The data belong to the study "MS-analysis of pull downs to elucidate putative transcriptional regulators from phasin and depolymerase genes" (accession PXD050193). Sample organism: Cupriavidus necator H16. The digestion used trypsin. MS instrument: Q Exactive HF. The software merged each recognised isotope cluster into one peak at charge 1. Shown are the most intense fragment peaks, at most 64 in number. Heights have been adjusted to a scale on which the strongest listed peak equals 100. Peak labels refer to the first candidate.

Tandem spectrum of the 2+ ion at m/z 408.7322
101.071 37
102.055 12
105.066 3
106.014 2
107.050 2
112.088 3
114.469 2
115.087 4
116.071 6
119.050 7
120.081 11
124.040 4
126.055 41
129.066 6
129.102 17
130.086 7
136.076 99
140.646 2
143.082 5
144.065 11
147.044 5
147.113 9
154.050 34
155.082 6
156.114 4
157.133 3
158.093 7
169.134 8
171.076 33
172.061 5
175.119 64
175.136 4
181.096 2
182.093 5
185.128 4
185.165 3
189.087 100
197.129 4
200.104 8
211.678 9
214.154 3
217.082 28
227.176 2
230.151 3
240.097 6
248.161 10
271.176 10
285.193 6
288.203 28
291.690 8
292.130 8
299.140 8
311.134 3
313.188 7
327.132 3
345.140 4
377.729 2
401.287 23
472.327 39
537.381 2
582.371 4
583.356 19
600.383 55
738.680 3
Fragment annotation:
  175.119 y1+
  288.203 y2+
  401.287 y3+
  472.327 y4+
  600.383 y5+
  217.082 b2+
  345.140 b3+
  158.093 y1-NH3+
  271.176 y2-NH3+
  583.356 y5-NH3+
  327.132 b3-H2O+
  189.087 a2+
  157.133 internal-AL-CO
  185.128 internal-AL
  200.104 internal-QA
  227.176 internal-LL
  313.188 internal-QAL
  101.071 imm(Q)
  102.055 imm(E)
  112.088 imm(R-NH3)
Peptide call: SEQALLR
Confidence: 0.99
PTMs: none | Calculated monoisotopic mass: 815.4501 Da | Explained intensity: 52% | Cleavages seen: 5 of 6 | Protein match: Large ribosomal subunit protein bL25 (rplY, Q0KEP9) | Species: Cupriavidus necator | Stretches of unproven order: S1-E2